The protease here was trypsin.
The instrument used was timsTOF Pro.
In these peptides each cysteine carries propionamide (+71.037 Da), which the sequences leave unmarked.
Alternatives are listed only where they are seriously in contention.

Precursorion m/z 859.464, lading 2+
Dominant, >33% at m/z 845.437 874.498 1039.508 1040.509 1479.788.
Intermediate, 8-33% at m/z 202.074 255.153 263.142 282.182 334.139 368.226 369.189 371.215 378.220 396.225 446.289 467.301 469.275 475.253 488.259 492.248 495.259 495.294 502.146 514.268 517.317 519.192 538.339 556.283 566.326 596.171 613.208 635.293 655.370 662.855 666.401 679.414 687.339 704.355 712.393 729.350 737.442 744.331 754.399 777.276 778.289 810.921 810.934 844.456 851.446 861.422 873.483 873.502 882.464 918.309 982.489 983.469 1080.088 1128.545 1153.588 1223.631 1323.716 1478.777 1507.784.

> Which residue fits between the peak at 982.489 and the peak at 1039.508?
The two peaks differ by 57.019; this matches glycine (G), residue mass 57.021.

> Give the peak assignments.
845.44 y8 | 1040.51 y10 isotope | 1039.51 y10 | 495.29 b6 | 754.40 y16 2+ | 873.50 b10 | 467.30 a6 | 1223.63 y12 | 566.33 b7 | 1507.78 y16 | 396.23 b5 | 679.41 b8 | 635.29 y6 | 810.93 y17 2+ | 982.49 y9

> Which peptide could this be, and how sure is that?
PLGGAVALGHPLGCTGAR (confident, 99%)